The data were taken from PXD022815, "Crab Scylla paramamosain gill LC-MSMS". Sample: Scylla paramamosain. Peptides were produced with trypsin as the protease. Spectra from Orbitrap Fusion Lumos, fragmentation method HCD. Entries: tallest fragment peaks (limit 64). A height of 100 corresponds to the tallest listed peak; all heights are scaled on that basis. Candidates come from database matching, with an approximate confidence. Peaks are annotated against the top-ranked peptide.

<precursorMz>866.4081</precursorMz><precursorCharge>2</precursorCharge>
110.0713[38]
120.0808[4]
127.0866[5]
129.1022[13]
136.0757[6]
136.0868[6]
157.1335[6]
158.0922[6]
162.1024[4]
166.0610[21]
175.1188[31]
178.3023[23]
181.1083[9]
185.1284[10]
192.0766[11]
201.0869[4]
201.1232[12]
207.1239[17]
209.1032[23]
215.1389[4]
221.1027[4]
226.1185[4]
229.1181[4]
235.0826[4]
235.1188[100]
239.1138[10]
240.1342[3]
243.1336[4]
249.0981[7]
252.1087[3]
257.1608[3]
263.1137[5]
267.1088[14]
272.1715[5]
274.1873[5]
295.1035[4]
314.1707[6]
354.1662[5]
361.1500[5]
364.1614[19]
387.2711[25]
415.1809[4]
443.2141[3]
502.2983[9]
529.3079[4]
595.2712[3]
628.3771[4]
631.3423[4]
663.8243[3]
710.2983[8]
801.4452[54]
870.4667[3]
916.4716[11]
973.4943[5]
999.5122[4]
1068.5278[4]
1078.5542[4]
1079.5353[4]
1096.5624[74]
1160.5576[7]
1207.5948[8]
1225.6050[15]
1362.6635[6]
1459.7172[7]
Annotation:
y10-CH4SO	1096.56
y7	801.45
imm. H	110.07
y1	175.12
y3	387.27
b2	209.10
internal-PHE	364.16
y11-CH4SO	1225.61
y8	916.47
y4	502.30
a2	181.11
y13-CH4SO	1459.72
y10	1160.56
y12-CH4SO	1362.66
y1-NH3	158.09
y2	274.19
internal-DGLE	415.18
y9-CH4SO	999.51
y5	631.34
y2-NH3	257.16
b4	443.21
Plausible peptides:
1. AHPHEPM(+15.99)DGLEDIVR - fairly high, 95%
Formula: C73H114N22O25S
Error: -1.7 ppm
Matched intensity: 48%
Backbone bonds with an ion: 10 of 14
Protein match: Malic enzyme (O3P69_009374, A0AAW0SV84)
Organism: Scylla paramamosain
Neutral mass: 1730.802 Da
Specificity: one end was not made by the enzyme
Order not fixed by the main ion series: A1-H2, P3-H4, P6-M7, G9-L10